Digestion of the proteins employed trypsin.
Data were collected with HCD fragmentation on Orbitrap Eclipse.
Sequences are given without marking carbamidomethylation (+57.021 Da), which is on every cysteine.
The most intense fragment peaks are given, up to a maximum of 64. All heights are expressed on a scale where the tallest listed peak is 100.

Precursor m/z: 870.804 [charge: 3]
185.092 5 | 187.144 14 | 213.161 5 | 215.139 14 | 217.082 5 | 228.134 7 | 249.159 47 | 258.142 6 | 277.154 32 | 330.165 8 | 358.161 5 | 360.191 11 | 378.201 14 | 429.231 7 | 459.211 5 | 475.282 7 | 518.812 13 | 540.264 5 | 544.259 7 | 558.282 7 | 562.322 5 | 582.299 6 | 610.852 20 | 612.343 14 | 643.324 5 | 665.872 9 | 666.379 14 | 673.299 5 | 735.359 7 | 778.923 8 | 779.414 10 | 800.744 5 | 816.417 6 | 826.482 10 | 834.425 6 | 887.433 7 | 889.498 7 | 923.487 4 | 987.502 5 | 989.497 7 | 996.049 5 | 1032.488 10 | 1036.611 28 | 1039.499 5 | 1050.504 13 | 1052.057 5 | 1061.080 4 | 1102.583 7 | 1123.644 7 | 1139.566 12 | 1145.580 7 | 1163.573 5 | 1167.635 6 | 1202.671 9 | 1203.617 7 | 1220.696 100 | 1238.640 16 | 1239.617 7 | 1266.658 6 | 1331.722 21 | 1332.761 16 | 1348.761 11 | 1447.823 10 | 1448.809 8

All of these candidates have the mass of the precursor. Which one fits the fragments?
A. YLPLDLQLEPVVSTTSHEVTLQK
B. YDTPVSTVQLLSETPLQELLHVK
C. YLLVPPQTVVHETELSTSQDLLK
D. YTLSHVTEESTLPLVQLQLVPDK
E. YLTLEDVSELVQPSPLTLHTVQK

Best fit: E
Per candidate, the matched b and y ions number 2 for A, 0 for B, 3 for C, 1 for D and 19 for E.

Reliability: 99%
Assignments: 185.092 [internal PS]; 187.144 [internal LT-CO]; 213.161 [internal LV]; 215.139 [internal LT]; 217.082 [internal SE]; 228.134 [internal VQ]; 249.159 [a2]; 258.142 [y2-NH3]; 277.154 [b2]; 330.165 [internal SEL]; 358.161 [internal LED]; 360.191 [b3-H2O]; 378.201 [b3]; 429.231 [internal VSEL]; 459.211 [internal TLED]; 475.282 [y4]; 518.812 [y9^2]; 562.322 [y10^2]; 610.852 [y11^2]; 612.343 [y5]; 665.872 [y12-H2O^2]; 666.379 [y12-NH3^2]; 735.359 [b6]; 816.417 [b7-H2O]; 826.482 [y7]; 834.425 [b7]; 996.049 [y18^2]; 1032.488 [b9-H2O]; 1036.611 [y9]; 1050.504 [b9]; 1052.057 [y19-NH3^2]; 1123.644 [y10]; 1145.580 [b10-H2O]; 1163.573 [b10]; 1167.635 [y21^2]; 1202.671 [y11-H2O]; 1220.696 [y11]; 1331.722 [y12-NH3]; 1348.761 [y12]; 1447.823 [y13]